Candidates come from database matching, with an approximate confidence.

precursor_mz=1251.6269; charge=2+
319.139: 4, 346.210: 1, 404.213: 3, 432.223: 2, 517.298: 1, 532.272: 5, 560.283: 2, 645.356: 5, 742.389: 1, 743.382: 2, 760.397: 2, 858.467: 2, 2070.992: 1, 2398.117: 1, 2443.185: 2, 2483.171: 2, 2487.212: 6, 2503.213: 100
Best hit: NGFIQSLK[+56.0262]DDPSQSANVLGEAQK [0.40]
Neutral mass: 2501.239 Da
Interpreted peaks: 319.139 b3+, 346.210 y3+, 432.223 b4+, 532.272 y5+, 560.283 b5+, 645.356 y6+, 742.389 b7-H2O+, 760.397 b7+, 858.467 y8+

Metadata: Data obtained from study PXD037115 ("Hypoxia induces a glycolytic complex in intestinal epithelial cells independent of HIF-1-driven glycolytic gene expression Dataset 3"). Species sampled: Homo sapiens. Sample conditions: strain: Caco-2; material: cells. Proteins were proteolysed with trypsin. The mass spectrometer used for acquisition was Q Exactive. These are deconvoluted peaks, so an ion of higher charge, the precursor included, can appear at its 1+ m/z.